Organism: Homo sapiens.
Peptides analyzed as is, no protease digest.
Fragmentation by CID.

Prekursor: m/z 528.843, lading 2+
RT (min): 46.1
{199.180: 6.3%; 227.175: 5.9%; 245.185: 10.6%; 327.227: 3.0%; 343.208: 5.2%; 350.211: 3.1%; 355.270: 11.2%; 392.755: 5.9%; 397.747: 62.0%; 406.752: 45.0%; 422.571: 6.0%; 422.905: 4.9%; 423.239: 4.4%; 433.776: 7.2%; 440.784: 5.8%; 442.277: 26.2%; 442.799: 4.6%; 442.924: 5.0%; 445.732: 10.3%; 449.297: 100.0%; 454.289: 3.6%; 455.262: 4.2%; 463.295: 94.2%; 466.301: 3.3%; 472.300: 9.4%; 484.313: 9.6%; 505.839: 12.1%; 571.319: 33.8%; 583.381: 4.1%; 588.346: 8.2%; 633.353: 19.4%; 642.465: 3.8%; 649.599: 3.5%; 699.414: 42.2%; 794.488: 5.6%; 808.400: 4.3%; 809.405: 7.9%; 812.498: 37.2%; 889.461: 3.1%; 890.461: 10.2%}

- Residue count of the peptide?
  9 residues.

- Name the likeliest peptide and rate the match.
  RSVVEKLIL (95%)

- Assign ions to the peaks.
  227.175 (y2-H2O+), 245.185 (y2+), 343.208 (b3+), 350.211 (b6++), 355.270 (internal KLI), 397.747 (b7-H2O++), 406.752 (b7++), 442.277 (b4+), 454.289 (b8-H2O++), 463.295 (b8++), 484.313 (internal EKLI), 571.319 (b5+), 699.414 (b6+), 794.488 (b7-H2O+), 812.498 (b7+)

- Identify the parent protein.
  UDP-glucuronosyltransferase 1A9 (UGT1A9, O60656), residues 42 to 50.

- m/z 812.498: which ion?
  At m/z 812.498: b7+, corresponding to the first 7 residues (RSVVEKL), charge 1+.

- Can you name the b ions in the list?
  b3, b4, b5, b6, b7 and b8.